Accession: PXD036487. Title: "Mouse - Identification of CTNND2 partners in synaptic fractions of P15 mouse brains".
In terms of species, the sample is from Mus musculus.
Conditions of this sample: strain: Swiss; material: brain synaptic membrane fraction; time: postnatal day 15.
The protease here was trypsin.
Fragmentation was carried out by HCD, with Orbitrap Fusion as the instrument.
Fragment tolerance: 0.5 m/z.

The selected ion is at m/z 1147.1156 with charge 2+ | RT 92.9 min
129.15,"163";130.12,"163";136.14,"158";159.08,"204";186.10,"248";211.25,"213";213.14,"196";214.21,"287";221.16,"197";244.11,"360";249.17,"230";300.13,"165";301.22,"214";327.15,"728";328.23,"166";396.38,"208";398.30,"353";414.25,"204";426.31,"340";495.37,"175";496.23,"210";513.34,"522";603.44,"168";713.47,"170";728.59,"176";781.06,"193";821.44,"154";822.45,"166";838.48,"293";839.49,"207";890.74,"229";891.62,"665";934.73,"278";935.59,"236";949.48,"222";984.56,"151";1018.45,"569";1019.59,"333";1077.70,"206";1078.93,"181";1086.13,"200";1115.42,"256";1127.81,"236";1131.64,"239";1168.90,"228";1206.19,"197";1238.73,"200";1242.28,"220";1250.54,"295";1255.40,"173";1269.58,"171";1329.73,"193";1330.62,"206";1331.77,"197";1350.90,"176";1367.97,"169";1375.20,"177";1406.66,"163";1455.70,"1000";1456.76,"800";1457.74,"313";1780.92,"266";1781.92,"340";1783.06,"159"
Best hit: LVNVSPDLPNLISSMNVQQPK
Match probability: 99%
Elemental formula: C100H169N27O32S | Calculated monoisotopic mass: 2292.2148 Da | Precursor mass error: +0.8 ppm | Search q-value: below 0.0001 | Source protein: A-kinase anchor protein SPHKAP (Sphkap, Q6NSW3) | Neutral mass: 2292.217 Da | Order not fixed by the main ion series: L1-V2, P6-L8, P9-L11, S13-M15, N16-Q19, P20-K21
Peak annotations:
129.15,"163" (y1-H2O+);130.12,"163" (y1-NH3+);136.14,"158" (n/a);159.08,"204" (n/a);186.10,"248" (n/a);211.25,"213" (n/a);213.14,"196" (b2+);214.21,"287" (n/a);221.16,"197" (n/a);244.11,"360" (y2+);249.17,"230" (n/a);300.13,"165" (n/a);301.22,"214" (n/a);327.15,"728" (b3+);328.23,"166" (n/a);396.38,"208" (n/a);398.30,"353" (a4+);414.25,"204" (n/a);426.31,"340" (b4+);495.37,"175" (b5-H2O+);496.23,"210" (b5-NH3+);513.34,"522" (b5+);603.44,"168" (n/a);713.47,"170" (y6+);728.59,"176" (y13++);781.06,"193" (n/a);821.44,"154" (b8-NH3+);822.45,"166" (n/a);838.48,"293" (b8+);839.49,"207" (n/a);890.74,"229" (n/a);891.62,"665" (n/a);934.73,"278" (y17++);935.59,"236" (n/a);949.48,"222" (n/a);984.56,"151" (n/a);1018.45,"569" (y9+);1019.59,"333" (y9+ isotope);1077.70,"206" (n/a);1078.93,"181" (n/a);1086.13,"200" (n/a);1115.42,"256" (n/a);1127.81,"236" (n/a);1131.64,"239" (y10+);1168.90,"228" (n/a);1206.19,"197" (n/a);1238.73,"200" (n/a);1242.28,"220" (n/a);1250.54,"295" (n/a);1255.40,"173" (n/a);1269.58,"171" (n/a);1329.73,"193" (n/a);1330.62,"206" (n/a);1331.77,"197" (n/a);1350.90,"176" (n/a);1367.97,"169" (n/a);1375.20,"177" (n/a);1406.66,"163" (n/a);1455.70,"1000" (y13+);1456.76,"800" (y13+ isotope);1457.74,"313" (n/a);1780.92,"266" (y16+);1781.92,"340" (y16+ isotope);1783.06,"159" (n/a)